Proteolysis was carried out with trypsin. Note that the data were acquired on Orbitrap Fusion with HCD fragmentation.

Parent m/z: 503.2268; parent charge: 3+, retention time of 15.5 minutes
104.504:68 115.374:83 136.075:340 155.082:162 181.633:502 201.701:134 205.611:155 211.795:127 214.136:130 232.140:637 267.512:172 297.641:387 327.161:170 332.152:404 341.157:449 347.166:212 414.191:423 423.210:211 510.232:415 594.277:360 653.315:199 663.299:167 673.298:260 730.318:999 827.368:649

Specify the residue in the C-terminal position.
R, arginine.

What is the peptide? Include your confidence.
REHGNSPGYYDGR
Probability: 0.99

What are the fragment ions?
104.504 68 n/a
115.374 83 n/a
136.075 340 imm(Y)
155.082 162 int. PG
181.633 502 n/a
201.701 134 n/a
205.611 155 n/a
211.795 127 n/a
214.136 130 n/a
232.140 637 y_2
267.512 172 n/a
297.641 387 b_5(2+)
327.161 170 n/a
332.152 404 b_6-H2O(2+)
341.157 449 b_6(2+)
347.166 212 y_3
414.191 423 y_7(2+)
423.210 211 b_3
510.232 415 y_4
594.277 360 b_5
653.315 199 n/a
663.299 167 b_6-H2O
673.298 260 y_5
730.318 999 y_6
827.368 649 y_7

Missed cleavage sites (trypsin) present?
The peptide has 1, after R1.

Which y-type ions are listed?
y2, y3, y4, y5, y6 and y7.

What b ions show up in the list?
b3, b5 and b6.

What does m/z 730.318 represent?
The signal at m/z 730.318 corresponds to y_6, namely the last 6 residues (GYYDGR), charge 1+.